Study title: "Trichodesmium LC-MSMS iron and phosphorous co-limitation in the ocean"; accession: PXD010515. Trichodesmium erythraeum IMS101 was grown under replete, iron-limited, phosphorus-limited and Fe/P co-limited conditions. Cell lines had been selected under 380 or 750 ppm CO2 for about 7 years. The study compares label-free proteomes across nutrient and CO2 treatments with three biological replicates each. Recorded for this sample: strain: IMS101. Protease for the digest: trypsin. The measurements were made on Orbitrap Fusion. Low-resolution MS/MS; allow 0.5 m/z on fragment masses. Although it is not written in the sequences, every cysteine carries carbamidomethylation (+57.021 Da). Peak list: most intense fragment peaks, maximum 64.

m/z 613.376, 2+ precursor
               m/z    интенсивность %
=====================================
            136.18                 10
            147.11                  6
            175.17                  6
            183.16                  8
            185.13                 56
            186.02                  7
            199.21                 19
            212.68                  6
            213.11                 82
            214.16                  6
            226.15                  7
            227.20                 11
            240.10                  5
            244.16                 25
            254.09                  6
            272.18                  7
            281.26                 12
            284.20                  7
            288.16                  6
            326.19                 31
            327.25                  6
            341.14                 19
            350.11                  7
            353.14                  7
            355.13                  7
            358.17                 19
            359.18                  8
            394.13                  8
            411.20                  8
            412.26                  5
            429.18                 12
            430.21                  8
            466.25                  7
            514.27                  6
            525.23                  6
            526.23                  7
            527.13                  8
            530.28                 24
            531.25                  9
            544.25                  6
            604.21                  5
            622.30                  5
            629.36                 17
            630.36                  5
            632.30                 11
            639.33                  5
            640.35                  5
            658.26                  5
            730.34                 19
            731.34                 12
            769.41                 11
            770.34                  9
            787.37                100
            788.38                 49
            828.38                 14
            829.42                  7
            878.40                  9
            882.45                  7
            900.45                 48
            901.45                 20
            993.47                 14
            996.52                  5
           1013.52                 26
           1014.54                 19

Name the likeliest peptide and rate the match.
LVILGTVTANPK, probability 0.90

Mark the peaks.
147.11 -> y1, 185.13 -> a2, 213.11 -> b2, 226.15 -> y2-18, 244.16 -> y2, 326.19 -> b3, 341.14 -> y3-17, 358.17 -> y3, 394.13 -> y8^2+, 429.18 -> y4, 530.28 -> y5, 531.25 -> y5 M+1, 629.36 -> y6, 630.36 -> y6 M+1, 730.34 -> y7, 769.41 -> y8-18, 787.37 -> y8, 788.38 -> y8 M+1, 882.45 -> y9-18, 900.45 -> y9, 901.45 -> y9 M+1, 996.52 -> y10-17, 1013.52 -> y10, 1014.54 -> y10 M+1

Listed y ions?
y1, y2, y3, y4, y5, y6, y7, y8, y9 and y10.